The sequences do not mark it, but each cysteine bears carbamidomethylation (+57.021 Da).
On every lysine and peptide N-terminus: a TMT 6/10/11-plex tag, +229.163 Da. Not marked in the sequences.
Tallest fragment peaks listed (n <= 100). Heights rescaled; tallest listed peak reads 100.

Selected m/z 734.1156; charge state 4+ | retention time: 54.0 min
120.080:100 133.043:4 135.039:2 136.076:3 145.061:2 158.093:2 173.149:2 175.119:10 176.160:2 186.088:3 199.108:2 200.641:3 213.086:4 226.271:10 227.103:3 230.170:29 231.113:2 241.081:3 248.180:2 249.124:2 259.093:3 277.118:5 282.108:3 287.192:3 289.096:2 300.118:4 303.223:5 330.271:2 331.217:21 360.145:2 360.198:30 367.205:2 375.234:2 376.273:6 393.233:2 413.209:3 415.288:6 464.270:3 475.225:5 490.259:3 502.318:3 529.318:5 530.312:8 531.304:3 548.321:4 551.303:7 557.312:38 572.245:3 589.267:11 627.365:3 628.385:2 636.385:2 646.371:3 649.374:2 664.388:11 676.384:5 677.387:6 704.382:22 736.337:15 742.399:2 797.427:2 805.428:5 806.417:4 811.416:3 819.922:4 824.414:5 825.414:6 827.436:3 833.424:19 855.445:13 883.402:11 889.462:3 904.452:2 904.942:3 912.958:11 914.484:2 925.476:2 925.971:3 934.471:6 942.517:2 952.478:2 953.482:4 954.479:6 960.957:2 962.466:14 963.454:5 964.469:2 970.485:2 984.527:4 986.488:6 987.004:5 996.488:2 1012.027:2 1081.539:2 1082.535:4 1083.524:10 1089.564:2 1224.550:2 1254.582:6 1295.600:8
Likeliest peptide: TPEFEEFN[Deamidated]GKPDSLFFNDGQR (99%)
Elemental formula: C127[13C]8H195N29[15N]2O42
Calculated mass: 2932.4285 Da
Error: +1.6 ppm
Bonds covered: 16 of 20
From protein: Anoctamin-6 (ANO6, Q4KMQ2)
Neutral mass: 2932.433 Da
Ion assignments: 175.119 y1, 360.198 y3, 475.225 y4, 589.267 y5, 736.337 y6, 883.402 y7, 996.488 y8, 1083.524 y9, 1295.600 y11, 855.445 y13^2, 912.958 y14^2, 986.488 y15^2, 331.217 b1, 557.312 b3, 704.382 b4, 833.424 b5, 962.466 b6, 1224.550 b8, 819.922 b10^2, 925.971 b12^2, 158.093 y1-NH3, 572.245 y5-NH3, 904.452 y14-NH3^2, 811.416 b10-NH3^2, 960.957 b13-NH3^2, 303.223 a1, 529.318 a3, 676.384 a4, 805.428 a5, 934.471 a6, 186.088 int. GQ, 199.108 int. PE-CO, 213.086 int. PD, 227.103 int. PE, 241.081 int. EE-H2O, 249.124 int. EF-CO, 259.093 int. EE, 277.118 int. EF, 282.108 int. PDS-H2O, 300.118 int. PDS, 415.288 int. GK, 530.312 int. N[Deamidated]GK, 627.365 int. N[Deamidated]GKP, 120.080 immonium F, 230.170 intact tag

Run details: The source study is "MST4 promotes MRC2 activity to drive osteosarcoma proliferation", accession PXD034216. Source organism: Homo sapiens. Conditions of this sample: strain: SaOS-2; material: osteosarcoma cells; tmt mix: MST4 overexpression and empty vector control, three replicates each. Digest: trypsin. Note that the data were acquired on Orbitrap Fusion with HCD fragmentation.